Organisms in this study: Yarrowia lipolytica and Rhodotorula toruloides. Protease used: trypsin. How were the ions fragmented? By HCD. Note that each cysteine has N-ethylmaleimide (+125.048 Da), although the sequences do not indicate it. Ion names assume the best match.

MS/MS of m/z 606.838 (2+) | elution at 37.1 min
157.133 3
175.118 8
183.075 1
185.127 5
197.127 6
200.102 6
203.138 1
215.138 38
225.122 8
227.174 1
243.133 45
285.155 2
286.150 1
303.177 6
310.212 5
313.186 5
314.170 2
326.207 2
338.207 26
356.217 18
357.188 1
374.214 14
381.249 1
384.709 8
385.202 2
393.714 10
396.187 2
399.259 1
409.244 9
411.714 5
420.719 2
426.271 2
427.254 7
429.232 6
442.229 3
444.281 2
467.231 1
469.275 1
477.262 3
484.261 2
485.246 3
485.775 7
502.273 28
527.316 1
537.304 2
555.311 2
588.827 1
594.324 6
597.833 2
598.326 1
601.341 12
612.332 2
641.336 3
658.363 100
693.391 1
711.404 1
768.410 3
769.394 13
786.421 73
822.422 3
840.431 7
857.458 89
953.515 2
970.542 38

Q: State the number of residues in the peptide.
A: Length: 11 residues.

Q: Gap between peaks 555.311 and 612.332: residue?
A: Observed difference: 57.021. Matching residue: glycine (G). Residue mass: 57.021.

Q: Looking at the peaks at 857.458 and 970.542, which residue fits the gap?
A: Difference 113.084, in line with leucine or isoleucine (L/I) (residue mass 113.084).

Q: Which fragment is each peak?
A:
  175.118 y1
  303.177 y2
  374.214 y3
  502.273 y4
  601.341 y5
  658.363 y6
  786.421 y7
  393.714 y7++
  857.458 y8
  429.232 y8++
  970.542 y9
  485.775 y9++
  243.133 b2
  356.217 b3
  427.254 b4
  555.311 b5
  612.332 b6
  711.404 b7
  286.150 y2-NH3
  357.188 y3-NH3
  484.261 y4-H2O
  485.246 y4-NH3
  641.336 y6-NH3
  769.394 y7-NH3
  385.202 y7-NH3++
  840.431 y8-NH3
  420.719 y8-NH3++
  953.515 y9-NH3
  477.262 y9-NH3++
  225.122 b2-H2O
  338.207 b3-H2O
  409.244 b4-H2O
  537.304 b5-H2O
  594.324 b6-H2O
  693.391 b7-H2O
  215.138 a2
  399.259 a4
  527.316 a5
  597.833 precursor-H2O++
  598.326 precursor-NH3++
  157.133 internal LA-CO
  185.127 internal LA
  200.102 internal AQ
  227.174 internal LL
  285.155 internal QGV
  313.186 internal LAQ
  426.271 internal LLAQ

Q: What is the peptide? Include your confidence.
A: ELLAQGVQAQR
Confidence: 0.99